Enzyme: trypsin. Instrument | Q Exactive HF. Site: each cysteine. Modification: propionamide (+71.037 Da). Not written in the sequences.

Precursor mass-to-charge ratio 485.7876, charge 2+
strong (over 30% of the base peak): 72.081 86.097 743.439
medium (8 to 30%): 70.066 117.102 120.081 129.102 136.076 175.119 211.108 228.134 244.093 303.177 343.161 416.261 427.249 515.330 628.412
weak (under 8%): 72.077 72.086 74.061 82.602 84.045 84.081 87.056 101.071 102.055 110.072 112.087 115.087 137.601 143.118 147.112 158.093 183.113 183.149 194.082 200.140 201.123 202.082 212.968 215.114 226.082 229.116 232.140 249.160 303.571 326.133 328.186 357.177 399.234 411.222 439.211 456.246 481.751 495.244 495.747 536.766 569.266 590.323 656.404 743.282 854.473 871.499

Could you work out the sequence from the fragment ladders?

From precursor m/z 485.7876 and charge 2+, the neutral mass comes to 969.561 Da.

Beginning at water plus a proton (19.018), read the y ions from the C-terminus:
y1 175.119: +156.101 = R
y2 232.140: +57.021 = G
y3 303.177: +71.037 = A
y4 416.261: +113.084 = L/I
y5 515.330: +99.069 = V
y6 628.412: +113.082 = L/I
y7 743.439: +115.027 = D
y8 871.499: +128.060 = Q
Going from the last y ion to the whole peptide (MH+): 99.07 = V

b ions in order from the N-terminus, measured from a proton (1.007):
b2 228.134: +227.127 = a gap that could be A + R, or L/I + N, or Q + V
b3 343.161: +115.027 = D
b4 456.246: +113.085 = L/I

Match: VQDLVLAGR, calculated mass 969.561 Da. These steps cannot tell L from I.

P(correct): 99%
Assigned peaks: 175.119 = y1; 232.140 = y2; 303.177 = y3; 416.261 = y4; 515.330 = y5; 628.412 = y6; 743.439 = y7; 871.499 = y8; 228.134 = b2; 343.161 = b3; 456.246 = b4; 158.093 = y1-17; 215.114 = y2-17; 399.234 = y4-17; 854.473 = y8-17; 427.249 = y8-18^2; 211.108 = b2-17; 326.133 = b3-17; 200.140 = a2; 201.123 = internal DL-28; 229.116 = internal DL; 244.093 = internal QD; 328.186 = internal DLV; 357.177 = internal QDL; 72.081 = imm. V; 84.045 = imm. Q-17; 86.097 = imm. L/I; 101.071 = imm. Q; 112.087 = imm. R-17